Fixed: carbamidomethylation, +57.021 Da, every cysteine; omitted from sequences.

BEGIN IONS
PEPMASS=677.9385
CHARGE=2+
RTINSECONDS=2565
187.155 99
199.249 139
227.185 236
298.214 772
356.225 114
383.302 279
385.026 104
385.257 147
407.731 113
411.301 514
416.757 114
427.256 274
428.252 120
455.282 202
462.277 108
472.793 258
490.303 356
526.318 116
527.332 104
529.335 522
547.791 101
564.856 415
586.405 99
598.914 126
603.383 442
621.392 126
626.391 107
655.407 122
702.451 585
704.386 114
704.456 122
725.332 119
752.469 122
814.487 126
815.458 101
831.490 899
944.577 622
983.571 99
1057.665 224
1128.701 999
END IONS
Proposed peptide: LIALLEVLSQKK (prob. 99%)
Modifications: none
Elemental formula: C63H115N15O17
Calculated mass: 1353.8595 Da
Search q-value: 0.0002
Neutral mass: 1353.862 Da
Peak assignments: 490.303 [y4], 603.383 [y5], 702.451 [y6], 831.490 [y7], 944.577 [y8], 472.793 [y8²⁺], 1057.665 [y9], 529.335 [y9²⁺], 1128.701 [y10], 564.856 [y10²⁺], 621.392 [y11²⁺], 298.214 [b3], 411.301 [b4], 385.257 [y3-H2O], 383.302 [a4], 427.256 [internal ALLE], 428.252 [internal VLSQ]

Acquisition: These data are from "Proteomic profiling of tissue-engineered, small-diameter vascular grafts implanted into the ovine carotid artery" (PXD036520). The specimen is from Ovis aries. Enzymatic digestion was performed using trypsin. Which instrument? timsTOF Pro.